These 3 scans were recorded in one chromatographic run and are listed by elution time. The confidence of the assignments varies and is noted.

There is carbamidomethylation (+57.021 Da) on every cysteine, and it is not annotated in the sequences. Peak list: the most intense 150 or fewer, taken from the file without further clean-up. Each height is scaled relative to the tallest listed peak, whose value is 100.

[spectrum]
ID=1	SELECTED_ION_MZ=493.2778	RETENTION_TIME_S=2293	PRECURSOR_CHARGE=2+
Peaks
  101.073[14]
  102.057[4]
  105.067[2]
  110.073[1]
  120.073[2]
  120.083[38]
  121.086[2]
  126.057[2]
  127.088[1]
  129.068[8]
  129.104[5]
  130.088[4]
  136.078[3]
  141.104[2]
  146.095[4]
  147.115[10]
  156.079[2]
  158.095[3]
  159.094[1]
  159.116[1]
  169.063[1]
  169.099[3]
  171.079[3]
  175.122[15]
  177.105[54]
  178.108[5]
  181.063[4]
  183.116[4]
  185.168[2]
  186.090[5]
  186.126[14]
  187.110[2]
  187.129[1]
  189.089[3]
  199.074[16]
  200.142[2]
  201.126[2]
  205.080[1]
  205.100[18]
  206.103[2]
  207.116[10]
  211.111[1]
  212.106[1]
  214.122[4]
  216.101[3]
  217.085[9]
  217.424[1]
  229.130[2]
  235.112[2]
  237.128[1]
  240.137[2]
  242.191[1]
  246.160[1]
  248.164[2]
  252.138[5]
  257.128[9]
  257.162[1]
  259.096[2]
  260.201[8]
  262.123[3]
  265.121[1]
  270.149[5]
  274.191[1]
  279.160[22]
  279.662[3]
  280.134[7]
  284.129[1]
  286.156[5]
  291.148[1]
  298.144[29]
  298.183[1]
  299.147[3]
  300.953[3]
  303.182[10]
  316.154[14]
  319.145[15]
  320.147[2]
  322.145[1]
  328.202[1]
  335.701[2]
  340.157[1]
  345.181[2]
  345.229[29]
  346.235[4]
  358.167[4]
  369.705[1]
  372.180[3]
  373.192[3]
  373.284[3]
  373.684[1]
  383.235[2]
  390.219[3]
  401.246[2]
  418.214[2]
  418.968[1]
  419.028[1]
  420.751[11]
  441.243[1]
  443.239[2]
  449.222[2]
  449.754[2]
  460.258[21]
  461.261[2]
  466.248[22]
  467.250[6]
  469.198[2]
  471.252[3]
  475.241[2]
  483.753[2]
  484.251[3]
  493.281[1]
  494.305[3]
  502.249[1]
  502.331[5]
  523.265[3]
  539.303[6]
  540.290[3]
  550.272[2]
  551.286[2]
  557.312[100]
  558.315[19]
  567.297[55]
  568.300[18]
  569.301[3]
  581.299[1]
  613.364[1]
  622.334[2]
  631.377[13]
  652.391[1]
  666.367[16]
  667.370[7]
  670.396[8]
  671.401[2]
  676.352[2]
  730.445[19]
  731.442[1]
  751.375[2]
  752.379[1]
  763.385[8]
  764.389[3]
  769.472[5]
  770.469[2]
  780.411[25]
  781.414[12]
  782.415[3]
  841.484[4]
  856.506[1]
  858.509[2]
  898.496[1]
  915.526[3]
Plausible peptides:
1. ESVLPN(deam)AVR - 99%
Taxon: Brochothrix thermosphacta
Annotated peaks: 557.312 y(5); 298.144 b(3)-H2O; 345.229 y(3); 279.160 y(5) 2+; 460.258 y(4); 558.315 y(5) iso1; 199.074 b(2)-H2O; 175.122 y(1); 316.154 b(3); 217.085 b(2); 670.396 y(6); 769.472 y(7); 346.235 y(3) iso1; 102.057 a(1); 279.662 y(5) 2+ iso1; 540.290 y(5)-NH3; 158.095 y(1)-NH3; 189.089 a(2); 299.147 b(3)-H2O iso1; 335.701 y(6) 2+; 671.401 y(6) iso1; 461.261 y(4) iso1; 770.469 y(7) iso1; 274.191 y(2); 856.506 y(8); 328.202 y(3)-NH3; 257.162 y(2)-NH3; 284.129 internal-PN(deam)A

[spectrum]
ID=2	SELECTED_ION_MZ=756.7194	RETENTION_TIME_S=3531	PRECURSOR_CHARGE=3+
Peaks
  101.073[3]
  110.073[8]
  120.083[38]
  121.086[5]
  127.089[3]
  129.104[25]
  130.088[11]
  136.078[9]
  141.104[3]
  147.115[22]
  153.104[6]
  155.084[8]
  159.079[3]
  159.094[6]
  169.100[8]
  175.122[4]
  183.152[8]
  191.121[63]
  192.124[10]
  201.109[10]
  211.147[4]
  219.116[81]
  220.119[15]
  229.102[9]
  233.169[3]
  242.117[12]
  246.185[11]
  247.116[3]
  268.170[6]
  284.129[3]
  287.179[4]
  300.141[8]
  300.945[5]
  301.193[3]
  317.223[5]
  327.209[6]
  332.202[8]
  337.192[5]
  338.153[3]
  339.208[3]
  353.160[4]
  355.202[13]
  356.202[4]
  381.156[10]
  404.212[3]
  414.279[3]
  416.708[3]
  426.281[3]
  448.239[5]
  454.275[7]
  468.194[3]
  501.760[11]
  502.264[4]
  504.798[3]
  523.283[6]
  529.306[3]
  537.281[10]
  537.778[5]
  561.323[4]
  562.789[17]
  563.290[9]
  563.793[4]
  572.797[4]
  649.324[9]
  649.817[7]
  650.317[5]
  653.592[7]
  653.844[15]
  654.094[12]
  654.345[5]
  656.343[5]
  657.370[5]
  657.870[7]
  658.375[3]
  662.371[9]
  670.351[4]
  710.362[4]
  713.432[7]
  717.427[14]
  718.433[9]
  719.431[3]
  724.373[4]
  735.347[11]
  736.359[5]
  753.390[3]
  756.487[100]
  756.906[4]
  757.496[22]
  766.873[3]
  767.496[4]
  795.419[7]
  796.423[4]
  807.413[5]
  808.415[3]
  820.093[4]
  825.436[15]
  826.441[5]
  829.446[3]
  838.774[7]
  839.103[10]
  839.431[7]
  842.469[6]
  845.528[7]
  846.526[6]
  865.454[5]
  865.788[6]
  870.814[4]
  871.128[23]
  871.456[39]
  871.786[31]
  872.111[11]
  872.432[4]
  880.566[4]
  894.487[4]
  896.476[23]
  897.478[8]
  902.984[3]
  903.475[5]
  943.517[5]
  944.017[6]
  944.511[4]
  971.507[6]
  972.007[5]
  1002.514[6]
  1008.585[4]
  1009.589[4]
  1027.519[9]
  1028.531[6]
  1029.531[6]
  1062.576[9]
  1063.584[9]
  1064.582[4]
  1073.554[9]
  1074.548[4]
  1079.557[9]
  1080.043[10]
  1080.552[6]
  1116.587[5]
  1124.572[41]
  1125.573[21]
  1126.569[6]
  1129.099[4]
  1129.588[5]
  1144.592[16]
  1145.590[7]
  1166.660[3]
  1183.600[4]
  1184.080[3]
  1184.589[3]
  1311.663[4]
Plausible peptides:
1. AN(deam)SGHPGLPLGAAPMAYTLWSR - 95%
Taxon: Brochothrix thermosphacta
Annotated peaks: 1124.572 y(9); 896.476 y(7); 1125.573 y(9) iso1; 562.789 y(9) 2+; 1144.592 b(13); 825.436 y(6); 501.760 b(11) 2+; 735.347 b(8); 537.281 b(12) 2+; 1027.519 y(8); 1073.554 b(12); 136.078 immonium Y; 563.290 y(9) 2+ iso1; 662.371 y(5); 300.141 internal-APM; 897.478 y(7) iso1; 110.073 immonium H; 1145.590 b(13) iso1; 1028.531 y(8) iso1; 1002.514 b(11); 1126.569 y(9) iso2; 159.094 immonium W; 268.170 internal-PGL; 1029.531 y(8) iso2; 826.441 y(6) iso1; 448.239 y(3); 537.778 b(12) 2+ iso1; 502.264 b(11) 2+ iso1; 572.797 b(13) 2+; 561.323 y(4); 1074.548 b(12) iso1; 175.122 y(1); 710.362 y(13)-NH3 2+; 563.793 y(9) 2+ iso2; 159.079 a(2); 339.208 internal-PLGA; 416.708 b(9) 2+; 468.194 b(5); 404.212 y(6)-H2O 2+

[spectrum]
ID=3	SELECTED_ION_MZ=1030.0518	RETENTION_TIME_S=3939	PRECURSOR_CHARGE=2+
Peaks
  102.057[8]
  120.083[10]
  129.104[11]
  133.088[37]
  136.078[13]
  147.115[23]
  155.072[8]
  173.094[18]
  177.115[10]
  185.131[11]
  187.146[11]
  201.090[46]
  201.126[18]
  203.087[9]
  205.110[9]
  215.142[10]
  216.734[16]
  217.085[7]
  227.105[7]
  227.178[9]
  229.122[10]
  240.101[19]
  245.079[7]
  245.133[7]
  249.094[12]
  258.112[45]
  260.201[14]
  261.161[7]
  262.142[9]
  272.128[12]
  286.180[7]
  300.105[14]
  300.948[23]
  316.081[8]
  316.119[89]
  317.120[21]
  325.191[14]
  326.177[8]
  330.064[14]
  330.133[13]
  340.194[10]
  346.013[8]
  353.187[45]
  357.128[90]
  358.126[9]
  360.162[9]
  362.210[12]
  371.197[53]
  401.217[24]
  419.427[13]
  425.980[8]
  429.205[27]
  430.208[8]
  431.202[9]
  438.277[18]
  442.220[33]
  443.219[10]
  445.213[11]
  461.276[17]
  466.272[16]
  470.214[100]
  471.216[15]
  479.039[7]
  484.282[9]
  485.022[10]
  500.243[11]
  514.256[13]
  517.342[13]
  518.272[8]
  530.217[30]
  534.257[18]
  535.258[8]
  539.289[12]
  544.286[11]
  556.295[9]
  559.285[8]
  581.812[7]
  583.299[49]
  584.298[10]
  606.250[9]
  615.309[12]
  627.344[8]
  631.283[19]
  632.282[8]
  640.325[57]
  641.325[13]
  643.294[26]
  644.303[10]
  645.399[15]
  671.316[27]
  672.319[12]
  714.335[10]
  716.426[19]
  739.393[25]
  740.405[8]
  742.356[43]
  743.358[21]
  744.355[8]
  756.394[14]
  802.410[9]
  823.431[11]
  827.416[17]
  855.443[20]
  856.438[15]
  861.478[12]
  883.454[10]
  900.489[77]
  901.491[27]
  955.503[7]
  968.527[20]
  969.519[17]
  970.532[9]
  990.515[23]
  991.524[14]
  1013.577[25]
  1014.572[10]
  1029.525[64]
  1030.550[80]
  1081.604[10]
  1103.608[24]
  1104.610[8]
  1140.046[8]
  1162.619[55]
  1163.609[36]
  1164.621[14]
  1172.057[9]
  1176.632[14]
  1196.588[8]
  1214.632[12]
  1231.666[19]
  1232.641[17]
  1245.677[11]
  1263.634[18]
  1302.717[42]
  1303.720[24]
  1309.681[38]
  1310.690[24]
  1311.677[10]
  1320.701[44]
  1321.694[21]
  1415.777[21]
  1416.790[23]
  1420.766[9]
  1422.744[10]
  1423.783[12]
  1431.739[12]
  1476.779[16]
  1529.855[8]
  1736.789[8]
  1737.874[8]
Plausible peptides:
1. MN(-nh3)AGILGVGSYIPDNIVTNK - 70%
Annotated peaks: 470.214 b(5); 357.128 b(4); 900.489 y(8); 640.325 b(7); 583.299 b(6); 1320.701 y(12); 442.220 a(5); 901.491 y(8) iso1; 739.393 b(8); 1013.577 y(9); 147.115 y(1); 1321.694 y(12) iso1; 461.276 y(4); 1476.779 y(14); 471.216 b(5) iso1; 300.105 b(3); 1176.632 y(10); 641.325 b(7) iso1; 136.078 immonium Y; 539.289 internal-PDNIV; 362.210 y(3); 1245.677 y(11)-H2O; 129.104 y(1)-H2O; 443.219 a(5) iso1; 1014.572 y(9) iso1; 584.298 b(6) iso1; 883.454 y(8)-NH3; 326.177 internal-IPD; 955.503 y(19)-H2O 2+; 261.161 y(2)

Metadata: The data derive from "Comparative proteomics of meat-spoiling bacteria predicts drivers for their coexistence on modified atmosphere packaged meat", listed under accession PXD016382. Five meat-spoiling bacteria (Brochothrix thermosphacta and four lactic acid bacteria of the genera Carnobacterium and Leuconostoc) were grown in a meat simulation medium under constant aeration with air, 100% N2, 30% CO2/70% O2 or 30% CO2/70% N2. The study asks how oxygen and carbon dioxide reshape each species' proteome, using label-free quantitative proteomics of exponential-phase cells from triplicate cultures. The digest was prepared with trypsin. The peptide ions were fragmented by HCD; the mass spectrometer was Q Exactive HF-X.